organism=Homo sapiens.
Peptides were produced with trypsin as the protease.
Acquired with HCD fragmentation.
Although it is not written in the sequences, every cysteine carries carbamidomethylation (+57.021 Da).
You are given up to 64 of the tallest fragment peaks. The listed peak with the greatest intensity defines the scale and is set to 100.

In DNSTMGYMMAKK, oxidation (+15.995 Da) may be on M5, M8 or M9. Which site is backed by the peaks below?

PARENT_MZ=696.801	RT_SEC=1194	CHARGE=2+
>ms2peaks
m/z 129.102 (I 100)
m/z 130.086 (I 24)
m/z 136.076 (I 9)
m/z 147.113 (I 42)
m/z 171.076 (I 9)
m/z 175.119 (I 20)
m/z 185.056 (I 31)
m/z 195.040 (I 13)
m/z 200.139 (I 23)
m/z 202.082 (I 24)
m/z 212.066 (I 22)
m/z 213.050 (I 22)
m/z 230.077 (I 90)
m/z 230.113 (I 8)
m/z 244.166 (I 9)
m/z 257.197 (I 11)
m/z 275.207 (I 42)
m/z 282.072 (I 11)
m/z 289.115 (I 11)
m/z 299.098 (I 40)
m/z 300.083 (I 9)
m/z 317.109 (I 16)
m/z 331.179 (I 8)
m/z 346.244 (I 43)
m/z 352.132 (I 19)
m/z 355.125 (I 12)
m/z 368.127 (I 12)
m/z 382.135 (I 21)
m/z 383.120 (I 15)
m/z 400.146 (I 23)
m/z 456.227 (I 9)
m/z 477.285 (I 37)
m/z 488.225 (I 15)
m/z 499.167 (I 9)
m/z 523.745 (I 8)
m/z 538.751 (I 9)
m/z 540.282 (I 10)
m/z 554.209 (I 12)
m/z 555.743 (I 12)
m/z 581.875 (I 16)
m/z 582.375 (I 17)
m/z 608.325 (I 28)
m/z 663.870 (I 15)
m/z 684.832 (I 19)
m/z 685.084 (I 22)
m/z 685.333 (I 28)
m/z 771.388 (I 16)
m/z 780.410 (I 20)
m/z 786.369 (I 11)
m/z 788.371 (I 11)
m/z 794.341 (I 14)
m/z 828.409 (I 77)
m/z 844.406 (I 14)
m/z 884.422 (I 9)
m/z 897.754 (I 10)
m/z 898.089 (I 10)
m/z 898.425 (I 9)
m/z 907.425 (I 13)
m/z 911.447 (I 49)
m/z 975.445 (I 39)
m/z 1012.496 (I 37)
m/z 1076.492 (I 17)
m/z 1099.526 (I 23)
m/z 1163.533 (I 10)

ion(s): y_5 at 608.325, y_6 at 771.388 and y_7 at 828.409 | fits: M5 | does not fit: M8. y_4 at 477.285, y_5 at 608.325 and y_7 at 828.409 can be matched with the modification on M5, but not with it on M9. Modified at M5: DNSTM[Oxidation]GYMMAKK.

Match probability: 99%
Labelled peaks:
* 129.102 = y_1-18
* 230.077 = b_2
* 828.409 = y_7
* 911.447 = y_8-64
* 346.244 = y_3
* 275.207 = y_2
* 147.113 = y_1
* 299.098 = b_3-18
* 975.445 = y_8
* 477.285 = y_4
* 1012.496 = y_9-64
* 608.325 = y_5
* 130.086 = y_1-17
* 202.082 = a_2
* 1099.526 = y_10-64
* 200.139 = internal-AK
* 400.146 = b_4-18
* 213.050 = b_2-17
* 212.066 = b_2-18
* 352.132 = internal-GYM
* 1076.492 = y_9
* 317.109 = b_3
* 771.388 = y_6
* 488.225 = y_8(2+)
* 368.127 = internal-M[Oxidation]GY
* 257.197 = y_2-18
* 289.115 = a_3
* 1163.533 = y_10
* 300.083 = b_3-17
* 538.751 = y_9(2+)
* 499.167 = internal-M[Oxidation]GYM
* 136.076 = imm. Y
* 456.227 = y_8-64(2+)
* 331.179 = internal-MAK